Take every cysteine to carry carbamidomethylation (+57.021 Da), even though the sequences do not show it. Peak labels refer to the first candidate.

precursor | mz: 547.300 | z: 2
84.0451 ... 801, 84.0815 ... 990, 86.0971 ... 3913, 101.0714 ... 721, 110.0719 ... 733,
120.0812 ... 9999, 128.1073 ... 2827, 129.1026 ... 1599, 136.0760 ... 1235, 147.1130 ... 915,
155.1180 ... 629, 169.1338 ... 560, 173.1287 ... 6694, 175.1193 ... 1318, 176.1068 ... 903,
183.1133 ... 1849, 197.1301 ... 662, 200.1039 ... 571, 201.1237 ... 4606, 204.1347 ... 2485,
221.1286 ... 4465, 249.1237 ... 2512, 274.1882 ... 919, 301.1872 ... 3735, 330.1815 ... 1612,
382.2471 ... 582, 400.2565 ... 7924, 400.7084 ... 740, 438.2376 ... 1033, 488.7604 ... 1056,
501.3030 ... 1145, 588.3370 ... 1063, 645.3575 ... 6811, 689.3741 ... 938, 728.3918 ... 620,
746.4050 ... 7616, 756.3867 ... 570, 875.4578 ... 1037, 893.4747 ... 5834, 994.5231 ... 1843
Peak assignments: y1+ (147.1130); y2+ (204.1347); y4+ (400.2565); y5+ (501.3030); y6+ (588.3370); y7+ (645.3575); y8+ (746.4050); y9+ (893.4747); y10+ (994.5231); b2+ (201.1237); y1-H2O+ (129.1026); y4-H2O+ (382.2471); y8-H2O+ (728.3918); y9-H2O+ (875.4578); y9-H2O++ (438.2376); y10-H2O++ (488.7604); b2-H2O+ (183.1133); b3-H2O+ (330.1815); a2+ (173.1287); internal PV-CO (169.1338); internal PV (197.1301); internal TF-CO (221.1286); internal TF (249.1237); imm(K-NH3) (84.0815); imm(F) (120.0812)
Best candidate: VTFTGSTPVGK
Reliability: firm
Competing matches: none close
Molecular formula: C49H80N12O16 | Calculated monoisotopic mass: 1092.5815 Da | Bond coverage: 9 of 10 | Precursor neutral mass: 1092.585 Da | Residues the ladder does not order: P8-V9

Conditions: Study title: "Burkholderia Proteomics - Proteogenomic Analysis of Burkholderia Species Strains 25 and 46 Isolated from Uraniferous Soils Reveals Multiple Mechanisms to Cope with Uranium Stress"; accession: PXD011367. Derived from Burkholderia sp. H5.7(2011). Conditions of this sample: strain: SRS-46; genome: SAMN08567954; material: cells; treatment: untreated (no uranium); dose: 0 µM uranium; time: 1 day; medium: 4 M medium with 0.04% yeast extract. Proteins were proteolysed with trypsin. The instrument in this experiment was Q Exactive.